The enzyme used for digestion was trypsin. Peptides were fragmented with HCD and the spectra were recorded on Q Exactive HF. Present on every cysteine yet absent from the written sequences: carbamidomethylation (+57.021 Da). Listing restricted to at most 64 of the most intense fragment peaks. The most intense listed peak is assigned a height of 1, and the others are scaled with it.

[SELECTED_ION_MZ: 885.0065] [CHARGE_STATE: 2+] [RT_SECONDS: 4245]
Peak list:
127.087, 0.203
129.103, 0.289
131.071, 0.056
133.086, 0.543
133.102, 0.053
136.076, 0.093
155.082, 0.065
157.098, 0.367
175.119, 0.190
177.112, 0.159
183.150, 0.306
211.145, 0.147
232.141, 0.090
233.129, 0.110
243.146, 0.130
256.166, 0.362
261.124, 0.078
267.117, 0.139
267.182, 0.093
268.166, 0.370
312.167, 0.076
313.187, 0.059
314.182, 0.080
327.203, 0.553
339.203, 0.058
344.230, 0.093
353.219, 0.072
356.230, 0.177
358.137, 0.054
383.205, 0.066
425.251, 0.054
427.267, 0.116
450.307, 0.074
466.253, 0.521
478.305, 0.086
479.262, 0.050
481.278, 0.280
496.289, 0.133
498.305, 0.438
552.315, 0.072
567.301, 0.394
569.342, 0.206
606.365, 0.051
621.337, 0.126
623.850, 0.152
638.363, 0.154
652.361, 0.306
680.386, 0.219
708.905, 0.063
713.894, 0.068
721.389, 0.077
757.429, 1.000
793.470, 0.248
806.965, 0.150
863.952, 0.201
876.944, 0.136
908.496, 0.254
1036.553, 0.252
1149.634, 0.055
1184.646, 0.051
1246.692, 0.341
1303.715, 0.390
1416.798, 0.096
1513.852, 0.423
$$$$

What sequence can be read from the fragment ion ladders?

The neutral mass of the precursor (m/z 885.0065, 2+) is 1767.998 Da.

Stepping through the y ions from the C-terminus, beginning from water plus a proton (19.018):
y1 175.119: +156.101 = R
y2 232.141: +57.022 = G
y4 466.253: +234.112 = possibly A + Y, or F + S, or H + P (order not shown)
y5 567.301: +101.048 = T
y6 680.386: +113.085 = L/I
y7 793.470: +113.084 = L/I
y8 908.496: +115.026 = D
y9 1036.553: +128.057 = Q
y10 1149.634: +113.081 = L/I
y11 1246.692: +97.058 = P
y12 1303.715: +57.023 = G
y13 1416.798: +113.083 = L/I
y14 1513.852: +97.054 = P
Remaining mass between the last y ion and MH+: 255.15 = possibly R + V (order not shown)

We read the b series from the N-terminus, starting from a proton (1.007):
b? 157.098: +156.091 = possibly R, or G + V (order not shown)
b? 256.166: +99.068 = V
b? 353.219: +97.053 = P

Result: [gap 156.091]VPLGPLQDLLT[gap 234.112]GR, incomplete where a mass is shown. L is written for L/I.

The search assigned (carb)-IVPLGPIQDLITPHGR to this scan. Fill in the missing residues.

156.091: (carb)-I, 156.090 by calculation
234.112: PH, 234.112 by calculation
The peptide's calculated mass is 1768.000 Da.

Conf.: probable, 90%
Labelled peaks: 757.429 (y14++); 466.253 (y4); 1513.852 (y14); 567.301 (y5); 1303.715 (y12); 268.166 (internal-PLG); 157.098 (b1); 256.166 (b2); 1246.692 (y11); 652.361 (y12++); 183.150 (internal-PL-CO); 129.103 (a1); 908.496 (y8); 1036.553 (y9); 793.470 (y7); 680.386 (y6); 127.087 (internal-GP-CO); 175.119 (y1); 623.850 (y11++); 806.965 (y15++); 211.145 (internal-PL); 1416.798 (y13); 232.141 (y2); 478.305 (internal-PLGPI); 353.219 (b3); 155.082 (internal-GP); 708.905 (y13++); 339.203 (internal-PIQ); 1149.634 (y10); 606.365 (internal-PLGPIQ)